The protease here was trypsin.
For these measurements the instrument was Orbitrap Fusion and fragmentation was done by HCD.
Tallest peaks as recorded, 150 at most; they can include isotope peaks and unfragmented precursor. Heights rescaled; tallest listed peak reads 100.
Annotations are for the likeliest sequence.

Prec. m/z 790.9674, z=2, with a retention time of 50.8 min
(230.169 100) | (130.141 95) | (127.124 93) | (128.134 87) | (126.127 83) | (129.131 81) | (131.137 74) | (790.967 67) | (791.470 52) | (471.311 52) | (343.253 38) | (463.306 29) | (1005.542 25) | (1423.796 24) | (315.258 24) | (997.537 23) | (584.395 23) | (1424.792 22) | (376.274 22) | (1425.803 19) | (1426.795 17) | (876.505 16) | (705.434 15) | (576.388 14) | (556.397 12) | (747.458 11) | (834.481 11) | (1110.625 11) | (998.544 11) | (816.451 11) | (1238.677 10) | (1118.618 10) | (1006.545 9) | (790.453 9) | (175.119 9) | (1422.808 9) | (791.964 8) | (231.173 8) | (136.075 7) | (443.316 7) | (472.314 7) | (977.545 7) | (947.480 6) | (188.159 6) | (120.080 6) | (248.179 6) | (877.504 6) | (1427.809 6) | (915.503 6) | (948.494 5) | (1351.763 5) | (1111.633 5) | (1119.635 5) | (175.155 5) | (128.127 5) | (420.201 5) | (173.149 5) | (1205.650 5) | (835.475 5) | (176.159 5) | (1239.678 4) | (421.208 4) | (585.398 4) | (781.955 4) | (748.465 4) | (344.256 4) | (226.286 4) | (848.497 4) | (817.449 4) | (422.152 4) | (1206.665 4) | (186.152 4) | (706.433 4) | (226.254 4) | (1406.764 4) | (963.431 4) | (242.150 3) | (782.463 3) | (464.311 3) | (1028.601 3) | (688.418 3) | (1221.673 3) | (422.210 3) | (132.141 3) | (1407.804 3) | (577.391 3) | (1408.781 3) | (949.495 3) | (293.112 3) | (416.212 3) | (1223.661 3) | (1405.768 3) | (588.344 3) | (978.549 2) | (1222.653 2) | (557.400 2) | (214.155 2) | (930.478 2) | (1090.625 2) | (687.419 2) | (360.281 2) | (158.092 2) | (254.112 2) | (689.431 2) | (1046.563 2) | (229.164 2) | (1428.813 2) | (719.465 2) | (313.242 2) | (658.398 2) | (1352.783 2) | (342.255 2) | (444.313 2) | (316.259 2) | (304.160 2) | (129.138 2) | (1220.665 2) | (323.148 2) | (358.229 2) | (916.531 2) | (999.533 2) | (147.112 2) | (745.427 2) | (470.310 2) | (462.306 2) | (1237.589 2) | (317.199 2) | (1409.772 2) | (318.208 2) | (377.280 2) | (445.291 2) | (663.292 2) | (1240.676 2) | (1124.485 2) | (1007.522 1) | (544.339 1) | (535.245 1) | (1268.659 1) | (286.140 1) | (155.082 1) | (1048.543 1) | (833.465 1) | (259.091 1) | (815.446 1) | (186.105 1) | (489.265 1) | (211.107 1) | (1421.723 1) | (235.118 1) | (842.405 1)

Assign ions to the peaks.
y1 376.274 | y2 463.306 | y3 576.388 | y4 705.434 | y5 834.481 | y6 997.537 | y7 1110.625 | y8 1238.677 | b1 343.253 | b2 471.311 | b3 584.395 | b4 747.458 | b5 876.505 | b6 1005.542 | b7 1118.618 | b8 1205.650 | y2-18 445.291 | y4-18 687.419 | y8-18 1220.665 | a1 315.258 | a2 443.316 | a3 556.397 | a4 719.465 | a6 977.545 | a7 1090.625 | prec-18^2 781.955 | prec^2 790.967 | int(QI-28) 214.155 | int(QI) 242.150 | int(EE) 259.091 | int(YE) 293.112 | int(YEE) 422.152 | Y immonium 136.075 | whole tag 230.169 | reporter 126.127 | reporter 127.124 | reporter 128.127 | reporter 128.134 | reporter 129.131 | reporter 129.138 | reporter 130.141 | reporter 131.137 | reporter M+1 132.141 | whole tag M+1 231.173 | a1 M+1 316.259 | b1 M+1 344.256 | y1 M+1 377.280 | y2 M+1 464.311 | b2 M+1 472.314 | a3 M+1 557.400 | y3 M+1 577.391 | b3 M+1 585.398 | y4 M+1 706.433 | b4 M+1 748.465 | prec-18^2 M+1 782.463 | prec^2 M+1 791.470 | b5 M+1 877.504 | a6 M+1 978.549 | y6 M+1 998.544 | b6 M+1 1006.545 | y7 M+1 1111.633 | y8 M+1 1239.678 | y8 M+2 1240.676

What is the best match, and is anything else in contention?
(+229.16)-LQIYEEISK(+229.16) - firm, 99%

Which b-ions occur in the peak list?
b1, b2, b3, b4, b5, b6, b7 and b8.

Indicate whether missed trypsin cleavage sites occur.
None.